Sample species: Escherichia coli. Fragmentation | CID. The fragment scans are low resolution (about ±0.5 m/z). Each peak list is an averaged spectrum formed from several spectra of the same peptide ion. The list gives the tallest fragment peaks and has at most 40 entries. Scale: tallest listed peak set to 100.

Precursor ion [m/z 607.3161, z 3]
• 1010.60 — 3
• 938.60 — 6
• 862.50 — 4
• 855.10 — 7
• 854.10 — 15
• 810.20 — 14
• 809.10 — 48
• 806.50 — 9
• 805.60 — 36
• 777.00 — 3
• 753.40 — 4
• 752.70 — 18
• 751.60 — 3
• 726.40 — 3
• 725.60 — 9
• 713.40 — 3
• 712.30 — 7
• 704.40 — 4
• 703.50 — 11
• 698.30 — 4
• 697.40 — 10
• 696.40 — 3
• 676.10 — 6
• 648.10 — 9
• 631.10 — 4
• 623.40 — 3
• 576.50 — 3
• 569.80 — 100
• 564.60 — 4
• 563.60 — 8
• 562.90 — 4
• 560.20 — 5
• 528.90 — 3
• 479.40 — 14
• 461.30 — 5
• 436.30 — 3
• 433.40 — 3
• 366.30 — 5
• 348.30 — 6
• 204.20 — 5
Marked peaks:
| m/z | ion |
|---|---|
| 569.80 | y15+++ |
| 809.10 | b14++ |
| 805.60 | y14++ |
| 854.10 | y15++ |
| 703.50 | y12-H2O++ |
| 697.40 | y6 |
| 648.10 | y11++ |
| 938.60 | y8 |
| 204.20 | y2 |
| 560.20 | y5 |
| 698.30 | y6 13C |
| 631.10 | b11++ |
| 696.40 | b7 |
| 1010.60 | b9 |
| 777.00 | y13++ |
| 751.60 | b13++ |
Interpretation: LPGEEGLWQIHLQDGK
Certainty: 99%
Chemical formula: C82H126N22O25 | Monoisotopic mass: 1818.9264 Da | Matched intensity: 64% | Protein: Cytosine deaminase (codA, P25524) | Protein's organism: Escherichia coli | Stretches of unproven order: G6-L7, L12-Q13, G15-K16